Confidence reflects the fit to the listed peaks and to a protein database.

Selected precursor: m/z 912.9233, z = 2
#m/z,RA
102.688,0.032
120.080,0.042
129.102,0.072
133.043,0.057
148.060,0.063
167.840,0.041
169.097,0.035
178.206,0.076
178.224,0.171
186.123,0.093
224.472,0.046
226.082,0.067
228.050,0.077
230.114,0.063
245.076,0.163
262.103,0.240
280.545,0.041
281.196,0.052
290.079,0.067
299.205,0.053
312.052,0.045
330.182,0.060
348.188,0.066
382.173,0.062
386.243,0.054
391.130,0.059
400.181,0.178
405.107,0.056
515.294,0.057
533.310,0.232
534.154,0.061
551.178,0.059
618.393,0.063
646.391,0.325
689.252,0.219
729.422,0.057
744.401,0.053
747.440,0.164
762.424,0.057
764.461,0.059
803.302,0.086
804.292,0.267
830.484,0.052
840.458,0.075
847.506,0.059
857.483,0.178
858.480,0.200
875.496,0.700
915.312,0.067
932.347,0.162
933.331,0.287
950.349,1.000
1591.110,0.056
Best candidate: GKLSFITQPSNTC(+57.02)ENE
Reliability: 99%
Formula: C76H121N21O29S
Theoretical neutral mass: 1823.8360 Da
Mass error: -2.2 ppm
Matched intensity: 75%
Bonds covered: 10 of 15
Precursor neutral mass: 1823.832 Da
Order taken from the database: G1-K2, P9-T12, C13-E14
Peak annotations:
- 120.08: immonium F
- 133.04: immonium C(cam)
- 148.06: y1
- 169.10: b2-NH3
- 186.12: b2
- 230.11: internal-TQ
- 245.08: y2-NH3
- 262.10: y2
- 281.20: b3-H2O
- 290.08: internal-C(+57.02)E
- 299.21: b3
- 386.24: b4
- 391.13: internal-TC(+57.02)E
- 400.18: internal-PSNT
- 515.29: b5-H2O
- 533.31: b5
- 534.15: y4-NH3
- 551.18: y4
- 618.39: a6
- 646.39: b6
- 689.25: internal-PSNTC(+57.02)E
- 729.42: b7-H2O
- 747.44: b7
- 847.51: a8
- 857.48: b8-H2O
- 858.48: b8-NH3
- 875.50: b8
- 932.35: y8-H2O
- 933.33: y8-NH3
- 950.35: y8

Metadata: Mass spectrometer: Orbitrap Fusion ETD. Fragmentation method: HCD. Origin: chemical peptide synthesis.